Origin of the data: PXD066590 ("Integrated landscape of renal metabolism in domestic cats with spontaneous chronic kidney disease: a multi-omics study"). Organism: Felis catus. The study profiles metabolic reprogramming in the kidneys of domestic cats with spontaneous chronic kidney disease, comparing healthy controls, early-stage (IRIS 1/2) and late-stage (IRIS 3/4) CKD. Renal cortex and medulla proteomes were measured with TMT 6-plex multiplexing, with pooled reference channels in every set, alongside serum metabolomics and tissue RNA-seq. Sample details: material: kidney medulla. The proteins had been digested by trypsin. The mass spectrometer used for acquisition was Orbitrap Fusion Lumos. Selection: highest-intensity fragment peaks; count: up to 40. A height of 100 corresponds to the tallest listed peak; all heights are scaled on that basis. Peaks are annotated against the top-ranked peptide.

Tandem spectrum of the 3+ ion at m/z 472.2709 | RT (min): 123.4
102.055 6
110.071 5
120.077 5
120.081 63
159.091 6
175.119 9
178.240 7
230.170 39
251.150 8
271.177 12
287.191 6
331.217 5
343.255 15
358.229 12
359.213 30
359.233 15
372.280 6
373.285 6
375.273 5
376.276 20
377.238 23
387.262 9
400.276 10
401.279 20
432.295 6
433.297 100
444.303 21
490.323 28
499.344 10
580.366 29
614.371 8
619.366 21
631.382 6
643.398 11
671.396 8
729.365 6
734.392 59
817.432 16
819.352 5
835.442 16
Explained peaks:
ion	m/z
y1	376.276
y2	433.297
y3	580.366
b1	377.238
b2	490.323
b3	619.366
b4	734.392
b5	835.442
b5-H2O	817.432
imm. E	102.055
imm. F	120.081
cleaved tag	230.170
Ranked matches:
- (tmt)-FLEDTFGK(tmt): 99%
Elemental formula: C61[13C]8H105N11[15N]2O18; Calculated monoisotopic mass: 1413.7910 Da; Precursor error: -0.1 ppm; Explained intensity: 60%; Bonds covered: 7 of 7; From protein: Lysosomal alpha-mannosidase (MAN2B1, O46432); Residues: 179-186; Taxon: Felis catus; Precursor neutral mass: 1413.791 Da